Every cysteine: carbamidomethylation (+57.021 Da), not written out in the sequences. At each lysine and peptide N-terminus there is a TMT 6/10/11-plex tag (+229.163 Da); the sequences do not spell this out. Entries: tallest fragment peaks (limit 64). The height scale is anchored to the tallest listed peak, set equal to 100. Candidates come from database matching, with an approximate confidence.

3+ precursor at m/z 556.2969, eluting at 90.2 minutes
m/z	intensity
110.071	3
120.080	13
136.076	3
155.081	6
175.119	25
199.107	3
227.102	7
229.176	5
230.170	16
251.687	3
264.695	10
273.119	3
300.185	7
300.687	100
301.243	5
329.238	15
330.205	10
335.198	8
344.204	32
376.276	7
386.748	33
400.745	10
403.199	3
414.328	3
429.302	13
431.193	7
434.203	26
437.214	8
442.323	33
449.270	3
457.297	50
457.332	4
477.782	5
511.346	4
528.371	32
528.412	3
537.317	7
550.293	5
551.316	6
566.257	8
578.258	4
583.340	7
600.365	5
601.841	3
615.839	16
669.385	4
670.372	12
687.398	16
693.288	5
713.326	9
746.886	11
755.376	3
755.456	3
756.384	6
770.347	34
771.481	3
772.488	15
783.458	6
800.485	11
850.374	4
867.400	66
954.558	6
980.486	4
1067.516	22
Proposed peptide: RVDSIPGFEFDR
Estimated confidence: almost certain, 99%
Mass error: +0.7 ppm
Cleavages seen: 8 of 11
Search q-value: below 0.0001
Protein match: Peptidase M1 leukotriene A4 hydrolase/aminopeptidase C-terminal domain-containing protein (RNPEP, A0ABI7YND1)
Position in protein: 470-481
Protein's organism: Felis catus
Assignments:
110.071	3	?
120.080	13	imm(F)
136.076	3	?
155.081	6	internal-PG
175.119	25	y1+
199.107	3	?
227.102	7	?
229.176	5	?
230.170	16	intact tag
251.687	3	?
264.695	10	?
273.119	3	y2-NH3+
300.185	7	?
300.687	100	b3++
301.243	5	?
329.238	15	?
330.205	10	?
335.198	8	b4-H2O++
344.204	32	b4++
376.276	7	?
386.748	33	?
400.745	10	b5++
403.199	3	?
414.328	3	?
429.302	13	?
431.193	7	internal-PGFE
434.203	26	y7++
437.214	8	y3+
442.323	33	?
449.270	3	b6++
457.297	50	?
457.332	4	?
477.782	5	b7++
511.346	4	?
528.371	32	?
528.412	3	?
537.317	7	?
550.293	5	p-H2O+++
551.316	6	b8++
566.257	8	y4+
578.258	4	internal-PGFEF
583.340	7	b3-NH3+
600.365	5	b3+
601.841	3	?
615.839	16	b9++
669.385	4	b4-H2O+
670.372	12	b4-NH3+
687.398	16	b4+
693.288	5	internal-PGFEFD
713.326	9	y5+
746.886	11	b11++
755.376	3	?
755.456	3	?
756.384	6	?
770.347	34	y6+
771.481	3	?
772.488	15	a5+
783.458	6	b5-NH3+
800.485	11	b5+
850.374	4	y7-NH3+
867.400	66	y7+
954.558	6	b7+
980.486	4	y8+
1067.516	22	y9+

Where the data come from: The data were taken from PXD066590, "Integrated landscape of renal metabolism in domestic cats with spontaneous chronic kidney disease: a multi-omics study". Organism of origin: Felis catus. Experimental condition: material: kidney medulla. Proteins were cut into peptides with trypsin. Spectra from Orbitrap Fusion Lumos.